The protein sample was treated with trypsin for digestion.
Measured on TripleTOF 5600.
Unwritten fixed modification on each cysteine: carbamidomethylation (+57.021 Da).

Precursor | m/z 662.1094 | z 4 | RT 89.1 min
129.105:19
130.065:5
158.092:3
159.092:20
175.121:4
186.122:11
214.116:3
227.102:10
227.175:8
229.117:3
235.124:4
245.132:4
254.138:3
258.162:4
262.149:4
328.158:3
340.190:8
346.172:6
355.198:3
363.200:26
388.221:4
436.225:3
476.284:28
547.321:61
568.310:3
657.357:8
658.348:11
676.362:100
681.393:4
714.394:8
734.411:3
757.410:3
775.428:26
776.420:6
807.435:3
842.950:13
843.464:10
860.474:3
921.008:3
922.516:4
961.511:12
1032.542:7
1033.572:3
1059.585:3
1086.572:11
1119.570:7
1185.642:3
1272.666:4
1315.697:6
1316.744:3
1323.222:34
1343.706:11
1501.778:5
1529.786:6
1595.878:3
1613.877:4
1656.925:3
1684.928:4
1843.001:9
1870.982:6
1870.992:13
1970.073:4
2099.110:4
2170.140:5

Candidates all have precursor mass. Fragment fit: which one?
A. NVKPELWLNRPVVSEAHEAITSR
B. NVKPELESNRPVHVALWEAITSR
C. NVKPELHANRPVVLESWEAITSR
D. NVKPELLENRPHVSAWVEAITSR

Which one? D, NVKPELLENRPHVSAWVEAITSR. The number of matched b and y ions is 14 for A, 13 for B, 13 for C and 24 for D.

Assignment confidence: 99%
Assigned peaks:
676.362: y(6)
547.321: y(5)
476.284: y(4)
775.428: y(7)
363.200: y(3)
159.092: immonium W
842.950: b(15)++
1870.992: b(16)
961.511: y(8)
186.122: a(2)
658.348: y(6)-H2O
227.102: int PE
1843.001: a(16)
340.190: int PEL
657.357: b(17)+++
714.394: b(12)++
227.175: int LL
1119.570: y(10)
1032.542: y(9)
346.172: y(3)-NH3
2170.140: b(19)
175.121: y(1)
388.221: y(7)++
1684.928: b(15)
1970.073: b(17)
262.149: y(2)
681.393: b(6)
2099.110: b(18)
1613.877: b(14)
158.092: y(1)-NH3
807.435: b(14)++
1595.878: b(14)-H2O
1656.925: a(15)
568.310: b(5)
229.117: int VE
355.198: int KPE
214.116: b(2)
757.410: y(7)-H2O